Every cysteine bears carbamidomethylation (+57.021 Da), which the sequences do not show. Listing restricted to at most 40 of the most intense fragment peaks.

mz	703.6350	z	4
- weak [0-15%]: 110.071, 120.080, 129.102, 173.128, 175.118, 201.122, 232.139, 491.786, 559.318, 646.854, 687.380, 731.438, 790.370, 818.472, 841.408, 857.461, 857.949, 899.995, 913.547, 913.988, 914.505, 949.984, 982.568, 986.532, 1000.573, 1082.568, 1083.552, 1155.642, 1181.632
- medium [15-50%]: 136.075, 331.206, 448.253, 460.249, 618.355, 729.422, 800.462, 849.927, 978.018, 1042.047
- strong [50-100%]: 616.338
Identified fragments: no ion series assigned
Hits: no peptide assigned
Measured neutral mass: 2810.511 Da

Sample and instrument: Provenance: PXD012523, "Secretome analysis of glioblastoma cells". The sample analysed here came from Homo sapiens. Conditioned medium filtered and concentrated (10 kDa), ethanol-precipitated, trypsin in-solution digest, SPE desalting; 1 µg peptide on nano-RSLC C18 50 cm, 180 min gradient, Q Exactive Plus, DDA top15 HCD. Conditions of this sample: strain: LN308 glioblastoma cell line; material: conditioned medium (secretome); medium: serum-free DMEM; extract: ethanol-precipitated proteins, tryptic digest. The proteins had been digested by trypsin. Tandem mass spectra were obtained by HCD.